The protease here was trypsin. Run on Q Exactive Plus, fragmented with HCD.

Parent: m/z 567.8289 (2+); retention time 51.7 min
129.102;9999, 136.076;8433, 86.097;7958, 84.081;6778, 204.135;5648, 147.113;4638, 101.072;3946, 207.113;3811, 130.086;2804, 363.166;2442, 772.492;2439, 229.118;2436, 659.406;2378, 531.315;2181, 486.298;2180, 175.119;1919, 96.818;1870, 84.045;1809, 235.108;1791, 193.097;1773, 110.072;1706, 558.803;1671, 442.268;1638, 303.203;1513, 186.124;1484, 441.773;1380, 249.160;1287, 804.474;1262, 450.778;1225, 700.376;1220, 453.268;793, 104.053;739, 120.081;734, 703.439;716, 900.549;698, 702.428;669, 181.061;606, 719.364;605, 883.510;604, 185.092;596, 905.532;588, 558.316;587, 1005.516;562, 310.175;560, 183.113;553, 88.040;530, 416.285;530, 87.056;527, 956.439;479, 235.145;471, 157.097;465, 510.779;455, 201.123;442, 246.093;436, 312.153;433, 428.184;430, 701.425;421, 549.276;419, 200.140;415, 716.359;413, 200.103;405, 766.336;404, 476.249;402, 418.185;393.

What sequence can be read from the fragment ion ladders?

With a charge of 2+, the precursor at m/z 567.8289 amounts to 1133.643 Da as a neutral molecule.

y ladder as read from the C-terminus, with water plus a proton (19.018) as the base:
y1 147.113: +128.095 = K
y2 204.135: +57.022 = G
y3 303.203: +99.068 = V
y4 416.285: +113.082 = L/I
y5 531.315: +115.030 = D
y6 659.406: +128.091 = K
y7 772.492: +113.086 = L/I
y8 900.549: +128.057 = Q
How far from the last y ion to MH+? 234.10 = a gap (could be A + Y, or F + S, or H + P, in either order)

b ladder (N-terminus first), start = proton (1.007):
b2 235.108: +234.101 = a gap (could be A + Y, or F + S, or H + P, in either order)
b3 363.166: +128.058 = Q
b4 476.249: +113.083 = L/I
b6 719.364: +243.115 = a gap (could be D + K, or G + W, or R + S, in either order)

These singly charged ions give only part of the sequence: [gap 234.101]QLKDLVGK. I and L are not distinguished.

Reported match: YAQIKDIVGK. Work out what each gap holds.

234.101: YA, 234.100 by calculation
Its calculated mass is 1133.644 Da, and the precursor gives 1133.643.

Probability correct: 99%
Fragment ions:
84.045: imm. Q-NH3
84.081: imm. K-NH3
86.097: imm. L/I
88.040: imm. D
101.072: imm. Q
129.102: y1-H2O
130.086: y1-NH3
136.076: imm. Y
147.113: y1
157.097: VG internal
186.124: y2-H2O
200.103: AQ internal
201.123: DI-CO internal
204.135: y2
207.113: a2
229.118: DI internal
235.108: b2
303.203: y3
363.166: b3
416.285: y4
441.773: y8-H2O²⁺
442.268: y8-NH3²⁺
450.778: y8²⁺
476.249: b4
486.298: y9²⁺
531.315: y5
659.406: y6
719.364: b6
772.492: y7
900.549: y8